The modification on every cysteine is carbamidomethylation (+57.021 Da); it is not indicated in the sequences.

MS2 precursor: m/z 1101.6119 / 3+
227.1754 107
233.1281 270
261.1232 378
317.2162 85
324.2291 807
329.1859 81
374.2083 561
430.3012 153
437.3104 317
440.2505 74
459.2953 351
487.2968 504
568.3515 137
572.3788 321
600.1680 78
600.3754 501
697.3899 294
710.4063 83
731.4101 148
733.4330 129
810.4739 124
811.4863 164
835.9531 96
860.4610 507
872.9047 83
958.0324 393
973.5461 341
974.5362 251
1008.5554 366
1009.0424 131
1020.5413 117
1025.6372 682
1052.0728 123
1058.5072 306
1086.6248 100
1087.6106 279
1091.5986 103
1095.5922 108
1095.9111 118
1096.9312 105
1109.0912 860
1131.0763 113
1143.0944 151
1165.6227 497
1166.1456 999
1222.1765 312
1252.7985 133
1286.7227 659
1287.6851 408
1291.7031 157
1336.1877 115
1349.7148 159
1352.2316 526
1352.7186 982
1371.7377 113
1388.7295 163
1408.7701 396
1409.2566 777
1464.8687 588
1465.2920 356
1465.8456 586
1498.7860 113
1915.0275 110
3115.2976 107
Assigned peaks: 227.1754 internal LL | 233.1281 a2 | 261.1232 b2 | 317.2162 y3 | 324.2291 internal PLL | 374.2083 b3 | 430.3012 y4 | 437.3104 internal PLLL | 440.2505 internal PDKV | 459.2953 a4 | 487.2968 b4 | 568.3515 internal PLLLM | 572.3788 a5 | 600.3754 b5 | 697.3899 internal PLLLME | 731.4101 b6 | 860.4610 b7 | 958.0324 y18^2+ | 973.5461 b8 | 1008.5554 y19^2+ | 1025.6372 y10 | 1052.0728 y20^2+ | 1086.6248 b9 | 1095.5922 prec-18^3+ | 1095.9111 prec-17^3+ | 1109.0912 y21^2+ | 1131.0763 b20-17^2+ | 1165.6227 y22^2+ | 1222.1765 y23^2+ | 1252.7985 y12 | 1286.7227 y24^2+ | 1287.6851 b11 | 1352.2316 b24^2+ | 1371.7377 b12-17 | 1388.7295 b12 | 1408.7701 y26^2+ | 1464.8687 y14 | 1465.2920 y27^2+ | 1915.0275 y18
Peptide call: YPLLLMELLNSTPESHPDKVPLTNAVLAVK
Est. probability: 99%
Mods: none; Calculated mass: 3301.7996 Da; From protein: Dynamin-binding protein (DNMBP, Q6XZF7); Taxon: Homo sapiens; Order taken from the database: Y1-P2, P13-H16, P17-D18, K19-V20, P21-N24, A25-V26, A28-K30

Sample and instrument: Origin (species): Homo sapiens. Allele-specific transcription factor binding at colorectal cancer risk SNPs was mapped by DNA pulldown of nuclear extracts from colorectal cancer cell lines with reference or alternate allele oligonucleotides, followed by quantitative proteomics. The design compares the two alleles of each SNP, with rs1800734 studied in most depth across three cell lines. Cleaved with trypsin. Frag. method: HCD.